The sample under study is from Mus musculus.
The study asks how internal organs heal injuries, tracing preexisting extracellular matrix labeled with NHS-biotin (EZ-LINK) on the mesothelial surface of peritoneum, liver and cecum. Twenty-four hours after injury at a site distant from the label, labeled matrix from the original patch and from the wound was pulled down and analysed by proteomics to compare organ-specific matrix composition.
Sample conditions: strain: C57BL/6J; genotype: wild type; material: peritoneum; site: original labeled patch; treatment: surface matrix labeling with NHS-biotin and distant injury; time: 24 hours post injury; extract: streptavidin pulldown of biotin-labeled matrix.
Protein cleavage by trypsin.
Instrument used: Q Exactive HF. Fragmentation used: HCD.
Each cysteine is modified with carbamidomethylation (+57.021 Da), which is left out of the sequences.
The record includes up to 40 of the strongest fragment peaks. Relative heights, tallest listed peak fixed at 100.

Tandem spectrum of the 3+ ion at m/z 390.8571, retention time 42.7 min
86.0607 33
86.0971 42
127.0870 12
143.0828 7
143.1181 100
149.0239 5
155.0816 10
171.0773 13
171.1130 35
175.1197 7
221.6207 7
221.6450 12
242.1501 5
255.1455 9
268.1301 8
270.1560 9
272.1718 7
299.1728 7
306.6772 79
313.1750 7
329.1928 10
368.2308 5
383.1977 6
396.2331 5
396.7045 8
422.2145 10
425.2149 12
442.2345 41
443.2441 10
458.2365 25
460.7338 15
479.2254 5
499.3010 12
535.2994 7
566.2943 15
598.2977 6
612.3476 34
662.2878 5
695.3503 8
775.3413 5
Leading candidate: GLAGP(+15.99)P(+15.99)GM(+15.99)P(+15.99)GPR - moderate, 65%; none of these - very low, 35%
Neutral mass: 1169.549 Da
Explained peaks:
86.0607 33 ?
86.0971 42 immonium L/I
127.0870 12 int(GP-CO)
143.0828 7 int(GP(+15.99)-CO)
143.1181 100 a2
149.0239 5 ?
155.0816 10 int(GP)
171.0773 13 int(GP(+15.99))
171.1130 35 b2
175.1197 7 y1
221.6207 7 y4^2
221.6450 12 ?
242.1501 5 b3
255.1455 9 y2-NH3
268.1301 8 int(P(+15.99)GP)
270.1560 9 ?
272.1718 7 y2
299.1728 7 b4
306.6772 79 ?
313.1750 7 ?
329.1928 10 y3
368.2308 5 ?
383.1977 6 ?
396.2331 5 ?
396.7045 8 ?
422.2145 10 ?
425.2149 12 y4-NH3
442.2345 41 y4
443.2441 10 ?
458.2365 25 ?
460.7338 15 ?
479.2254 5 ?
499.3010 12 ?
535.2994 7 ?
566.2943 15 ?
598.2977 6 ?
612.3476 34 ?
662.2878 5 ?
695.3503 8 y7-CH4SO
775.3413 5 ?